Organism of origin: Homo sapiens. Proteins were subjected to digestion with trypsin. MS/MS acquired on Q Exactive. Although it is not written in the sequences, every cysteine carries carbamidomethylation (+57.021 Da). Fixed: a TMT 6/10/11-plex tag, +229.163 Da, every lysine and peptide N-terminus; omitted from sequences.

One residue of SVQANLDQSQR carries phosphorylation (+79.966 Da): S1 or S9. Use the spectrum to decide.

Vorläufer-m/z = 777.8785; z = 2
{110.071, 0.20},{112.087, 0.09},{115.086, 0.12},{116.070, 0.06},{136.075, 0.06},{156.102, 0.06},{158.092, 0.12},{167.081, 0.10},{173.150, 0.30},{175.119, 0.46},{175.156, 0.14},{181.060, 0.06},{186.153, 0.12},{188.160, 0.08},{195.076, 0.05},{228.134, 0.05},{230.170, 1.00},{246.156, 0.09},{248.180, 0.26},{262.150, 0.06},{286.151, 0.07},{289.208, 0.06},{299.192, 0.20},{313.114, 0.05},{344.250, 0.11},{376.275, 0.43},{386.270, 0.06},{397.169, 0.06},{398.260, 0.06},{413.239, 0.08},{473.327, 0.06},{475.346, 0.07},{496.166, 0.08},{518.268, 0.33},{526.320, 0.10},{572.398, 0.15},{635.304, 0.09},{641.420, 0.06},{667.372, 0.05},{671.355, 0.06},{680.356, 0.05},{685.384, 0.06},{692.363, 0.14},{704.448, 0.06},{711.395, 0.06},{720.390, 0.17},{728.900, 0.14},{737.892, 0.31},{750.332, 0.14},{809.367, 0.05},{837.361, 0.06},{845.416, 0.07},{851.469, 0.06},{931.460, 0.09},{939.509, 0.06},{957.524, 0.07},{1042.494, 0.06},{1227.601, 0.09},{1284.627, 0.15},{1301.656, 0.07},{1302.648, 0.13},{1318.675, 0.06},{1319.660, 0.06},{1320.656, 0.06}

Site: S1. Peptide: S(+79.97)VQANLDQSQR. The site that agrees with b(1) at 397.169, y(4) at 518.268 and y(8) at 931.460 is S1 and not S9.

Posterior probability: 0.99
Peak annotations:
y(1) +R: 175.119
y(4) +QSQ: 518.268
y(8): 931.460
b(1) +S(+79.97): 397.169
y(1)-NH3: 158.092
y(2)-NH3: 286.151
y(9)-NH3: 1042.494
b(2)-H3PO4: 398.260
b(3)-H3PO4: 526.320
b(5)-H3PO4: 711.395
b(7)-H3PO4: 939.509
immonium R-NH3: 112.087
tag ion: 230.170